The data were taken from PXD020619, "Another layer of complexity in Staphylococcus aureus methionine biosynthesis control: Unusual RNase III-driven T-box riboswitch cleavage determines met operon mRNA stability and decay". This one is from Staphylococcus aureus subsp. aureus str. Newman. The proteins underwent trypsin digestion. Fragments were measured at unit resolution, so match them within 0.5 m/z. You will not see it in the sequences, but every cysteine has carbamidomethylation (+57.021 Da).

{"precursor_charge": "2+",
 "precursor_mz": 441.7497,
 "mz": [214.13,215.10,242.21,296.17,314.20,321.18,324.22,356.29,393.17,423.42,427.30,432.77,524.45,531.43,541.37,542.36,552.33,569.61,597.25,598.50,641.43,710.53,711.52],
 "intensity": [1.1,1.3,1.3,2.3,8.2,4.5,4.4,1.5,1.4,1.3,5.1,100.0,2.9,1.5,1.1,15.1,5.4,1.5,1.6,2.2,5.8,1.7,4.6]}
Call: QLVDIER(+10) - about even; or QLVDLER(+10) - about even
Assigned peaks for the first candidate:
242.21	b2
296.17	y2-H2O
314.20	y2
321.18	y5²⁺
324.22	b3-NH3
427.30	y3
432.77	p-H2O²⁺
524.45	y4-H2O
542.36	y4
552.33	b5-NH3
641.43	y5